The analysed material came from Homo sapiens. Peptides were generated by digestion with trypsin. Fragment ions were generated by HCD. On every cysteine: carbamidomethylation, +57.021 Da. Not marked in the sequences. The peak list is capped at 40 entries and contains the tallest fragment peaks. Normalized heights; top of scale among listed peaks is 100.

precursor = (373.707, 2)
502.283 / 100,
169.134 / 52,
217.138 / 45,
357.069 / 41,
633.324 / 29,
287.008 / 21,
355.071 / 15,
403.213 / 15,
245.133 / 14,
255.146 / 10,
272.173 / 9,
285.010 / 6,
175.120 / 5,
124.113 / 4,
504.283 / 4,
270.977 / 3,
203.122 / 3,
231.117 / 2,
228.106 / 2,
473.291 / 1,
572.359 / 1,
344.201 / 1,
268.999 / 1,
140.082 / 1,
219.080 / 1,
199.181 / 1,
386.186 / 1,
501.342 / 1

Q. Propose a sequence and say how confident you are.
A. IMVMPR [99%]

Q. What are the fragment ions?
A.
175.12  y1
272.17  y2
403.21  y3
502.28  y4
633.32  y5
245.13  b2
344.20  b3
255.15  y2-17
386.19  y3-17
217.14  a2
203.12  int(MV-28)
231.12  int(MV)